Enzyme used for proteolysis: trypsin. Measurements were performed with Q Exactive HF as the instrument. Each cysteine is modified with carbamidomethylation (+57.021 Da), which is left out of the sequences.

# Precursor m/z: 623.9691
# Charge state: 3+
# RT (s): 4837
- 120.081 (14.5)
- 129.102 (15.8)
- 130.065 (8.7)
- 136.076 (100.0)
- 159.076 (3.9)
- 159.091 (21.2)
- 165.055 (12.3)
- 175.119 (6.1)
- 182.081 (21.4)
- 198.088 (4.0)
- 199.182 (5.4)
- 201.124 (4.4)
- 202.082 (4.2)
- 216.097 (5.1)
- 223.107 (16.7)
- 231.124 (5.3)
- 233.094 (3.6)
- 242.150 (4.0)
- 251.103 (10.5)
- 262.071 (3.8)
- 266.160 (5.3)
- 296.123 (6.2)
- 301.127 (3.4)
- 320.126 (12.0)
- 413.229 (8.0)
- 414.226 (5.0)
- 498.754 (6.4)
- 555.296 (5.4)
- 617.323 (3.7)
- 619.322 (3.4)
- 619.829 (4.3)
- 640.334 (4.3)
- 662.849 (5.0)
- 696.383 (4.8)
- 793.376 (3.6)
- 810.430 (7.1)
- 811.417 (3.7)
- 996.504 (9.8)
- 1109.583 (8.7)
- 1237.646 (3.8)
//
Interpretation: KHFPSVNWLQSYSNY (prob. 0.99)
Mass error: +0.5 ppm | Share of listed intensity explained: 75% | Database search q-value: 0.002 | Observed mass: 1868.885 Da | Cleavage: one end was not made by the enzyme | Order taken from the database: K1-H2, P4-V6, Y12-S13
Peak identities: 120.081 [imm F] | 136.076 [imm Y] | 159.091 [imm W] | 182.081 [y1] | 198.088 [QS-H2O internal] | 202.082 [SN internal] | 216.097 [QS internal] | 223.107 [SY-CO internal] | 233.094 [SY-H2O internal] | 242.150 [LQ internal] | 251.103 [SY internal] | 266.160 [b2] | 296.123 [y2] | 301.127 [NW internal] | 413.229 [b3] | 498.754 [b8++] | 555.296 [b9++] | 619.322 [b10++] | 619.829 [b10++ iso1] | 662.849 [b11++] | 696.383 [b6] | 810.430 [b7] | 996.504 [b8] | 1109.583 [b9] | 1237.646 [b10]